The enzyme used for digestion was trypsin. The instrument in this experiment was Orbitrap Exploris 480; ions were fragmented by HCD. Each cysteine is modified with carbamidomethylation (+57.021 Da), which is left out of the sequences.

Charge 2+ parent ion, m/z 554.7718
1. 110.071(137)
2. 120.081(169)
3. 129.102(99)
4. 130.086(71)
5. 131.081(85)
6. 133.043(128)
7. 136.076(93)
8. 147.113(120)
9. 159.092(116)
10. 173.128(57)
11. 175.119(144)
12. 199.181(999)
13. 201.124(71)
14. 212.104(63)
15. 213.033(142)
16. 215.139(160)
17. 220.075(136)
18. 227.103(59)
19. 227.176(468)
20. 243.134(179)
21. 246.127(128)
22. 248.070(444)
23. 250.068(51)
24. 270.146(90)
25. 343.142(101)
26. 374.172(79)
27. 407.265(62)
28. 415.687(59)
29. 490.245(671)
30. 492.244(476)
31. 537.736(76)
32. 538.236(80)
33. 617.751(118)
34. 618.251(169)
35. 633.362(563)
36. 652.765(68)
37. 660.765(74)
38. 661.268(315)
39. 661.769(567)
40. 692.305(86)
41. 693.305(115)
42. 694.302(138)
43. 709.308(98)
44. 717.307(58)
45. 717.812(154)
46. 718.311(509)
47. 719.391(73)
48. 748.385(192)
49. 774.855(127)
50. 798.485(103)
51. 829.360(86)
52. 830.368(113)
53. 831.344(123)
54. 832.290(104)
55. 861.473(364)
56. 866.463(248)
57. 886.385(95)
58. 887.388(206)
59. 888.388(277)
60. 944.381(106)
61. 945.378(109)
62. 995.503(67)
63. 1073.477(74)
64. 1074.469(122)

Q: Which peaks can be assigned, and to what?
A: y1+ +K (147.113), y3+ +FL (407.265), y5+ +PE (633.362), y6+ +D (748.385), y7+ +L (861.473), b2+ +SC (248.070), y1-H2O+ (129.102), y1-NH3+ (130.086), b3-H2O+ (343.142), a2+ (220.075), internal-PEF (374.172), imm. F (120.081), imm. C(cam) (133.043)

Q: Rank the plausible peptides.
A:
- SCLDPEFLK | 99%
Looks chimeric with: LLISCWGHSDPSMR/3 at m/z 553.60, with y1+ (175.119), b2+ (227.176), y4+ (490.245), y6+ (692.305), y7+ (829.360), y8+ (886.385)